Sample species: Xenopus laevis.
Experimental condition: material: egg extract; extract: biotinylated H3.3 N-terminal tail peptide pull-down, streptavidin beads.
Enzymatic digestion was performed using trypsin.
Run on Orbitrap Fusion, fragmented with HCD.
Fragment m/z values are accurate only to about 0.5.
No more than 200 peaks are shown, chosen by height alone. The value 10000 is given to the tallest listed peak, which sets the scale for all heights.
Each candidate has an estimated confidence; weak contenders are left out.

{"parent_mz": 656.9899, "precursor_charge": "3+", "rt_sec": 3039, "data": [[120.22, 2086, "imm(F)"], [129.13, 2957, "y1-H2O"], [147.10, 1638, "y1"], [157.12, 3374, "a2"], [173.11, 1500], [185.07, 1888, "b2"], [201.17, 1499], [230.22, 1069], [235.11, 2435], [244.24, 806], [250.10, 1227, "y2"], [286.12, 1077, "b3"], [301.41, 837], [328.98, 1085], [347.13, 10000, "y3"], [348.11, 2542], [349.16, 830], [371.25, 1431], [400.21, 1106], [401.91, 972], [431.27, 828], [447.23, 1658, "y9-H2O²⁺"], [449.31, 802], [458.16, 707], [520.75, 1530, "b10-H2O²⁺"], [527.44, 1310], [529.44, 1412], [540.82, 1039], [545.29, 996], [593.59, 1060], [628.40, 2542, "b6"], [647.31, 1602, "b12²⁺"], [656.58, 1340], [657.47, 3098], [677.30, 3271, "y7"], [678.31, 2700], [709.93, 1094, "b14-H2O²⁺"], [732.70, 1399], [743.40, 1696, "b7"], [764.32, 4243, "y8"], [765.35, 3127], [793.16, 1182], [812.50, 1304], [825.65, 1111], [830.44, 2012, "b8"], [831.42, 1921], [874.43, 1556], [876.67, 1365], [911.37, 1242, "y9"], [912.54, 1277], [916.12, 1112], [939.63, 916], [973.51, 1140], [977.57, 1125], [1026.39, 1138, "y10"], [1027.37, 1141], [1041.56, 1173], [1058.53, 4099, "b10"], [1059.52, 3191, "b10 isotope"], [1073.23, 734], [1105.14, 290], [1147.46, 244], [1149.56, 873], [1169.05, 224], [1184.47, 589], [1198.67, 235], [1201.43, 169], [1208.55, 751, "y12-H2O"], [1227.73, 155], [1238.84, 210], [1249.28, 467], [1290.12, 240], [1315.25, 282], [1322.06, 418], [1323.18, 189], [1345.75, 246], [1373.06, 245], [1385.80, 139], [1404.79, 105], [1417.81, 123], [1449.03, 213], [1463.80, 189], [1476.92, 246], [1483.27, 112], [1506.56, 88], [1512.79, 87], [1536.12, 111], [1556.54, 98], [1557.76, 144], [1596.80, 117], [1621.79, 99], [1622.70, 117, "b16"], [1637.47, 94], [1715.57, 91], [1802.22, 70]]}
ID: ALTKDVDSLDFSGSSVPCK, probability 99%
Mods: none; Calculated mass: 1967.9510 Da; Precursor mass error: -1.6 ppm; Explained intensity: 47%; Bond coverage: 12 of 18; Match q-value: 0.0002; Protein: TRPM8 channel-associated factor homolog (LOC108711268, A0A1L8GZZ1)